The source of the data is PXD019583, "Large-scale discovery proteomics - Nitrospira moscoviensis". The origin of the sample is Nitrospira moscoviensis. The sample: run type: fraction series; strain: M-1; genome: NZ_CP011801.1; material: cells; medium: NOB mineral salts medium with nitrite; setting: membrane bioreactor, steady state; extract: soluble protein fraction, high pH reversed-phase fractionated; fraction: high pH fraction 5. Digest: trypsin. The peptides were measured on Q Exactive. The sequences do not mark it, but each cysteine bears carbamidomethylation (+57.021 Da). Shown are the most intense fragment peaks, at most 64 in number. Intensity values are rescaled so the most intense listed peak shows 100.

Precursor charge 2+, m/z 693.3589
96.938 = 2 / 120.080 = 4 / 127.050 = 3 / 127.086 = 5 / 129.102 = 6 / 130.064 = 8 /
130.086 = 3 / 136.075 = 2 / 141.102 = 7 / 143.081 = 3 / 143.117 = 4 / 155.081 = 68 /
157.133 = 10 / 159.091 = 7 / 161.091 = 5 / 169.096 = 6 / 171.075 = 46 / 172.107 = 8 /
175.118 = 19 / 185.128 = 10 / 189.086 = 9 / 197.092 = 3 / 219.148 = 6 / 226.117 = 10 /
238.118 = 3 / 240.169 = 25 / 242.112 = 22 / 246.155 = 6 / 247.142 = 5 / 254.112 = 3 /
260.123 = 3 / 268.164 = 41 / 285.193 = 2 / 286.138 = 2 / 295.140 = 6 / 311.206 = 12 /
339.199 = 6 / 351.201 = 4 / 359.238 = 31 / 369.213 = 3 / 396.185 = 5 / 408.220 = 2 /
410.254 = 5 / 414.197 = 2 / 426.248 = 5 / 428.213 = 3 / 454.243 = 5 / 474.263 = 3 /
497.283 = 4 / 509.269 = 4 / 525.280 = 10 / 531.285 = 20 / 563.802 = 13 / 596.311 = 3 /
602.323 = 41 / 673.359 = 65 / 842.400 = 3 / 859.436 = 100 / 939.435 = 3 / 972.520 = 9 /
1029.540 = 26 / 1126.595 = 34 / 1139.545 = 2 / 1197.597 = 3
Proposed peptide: TSAPGIWAAGDIAR
Confidence in the match: confident, 99%
Elemental formula: C61H96N18O19; Calculated mass: 1384.7099 Da; Precursor error: -4.8 ppm; Matched intensity: 82%; Cleavages seen: 12 of 13; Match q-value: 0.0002
Fragment annotation: {"y8": 859.436, "internal-PG": 155.081, "y7": 673.359, "b2-H2O": 171.075, "y6": 602.323, "internal-PGI": 268.164, "y11": 1126.595, "y3": 359.238, "y10": 1029.540, "b3-H2O": 242.112, "y5": 531.285, "y1": 175.118, "y11++": 563.802, "internal-APG": 226.117, "internal-IA": 185.128, "internal-PGIWA": 525.280, "internal-IA-CO": 157.133, "y9": 972.520, "b2": 189.086, "internal-AP-CO": 141.102, "Imm-W": 159.091, "internal-APGI": 339.199, "internal-AP": 169.096, "y2": 246.155, "a2": 161.091, "internal-PG-CO": 127.086, "internal-PGIW": 454.243, "b5-H2O": 396.185, "b6-H2O": 509.269, "y4": 474.263, "b3": 260.123, "internal-AA": 143.081, "internal-PGIWAA": 596.311, "internal-GDI": 286.138, "b5": 414.197}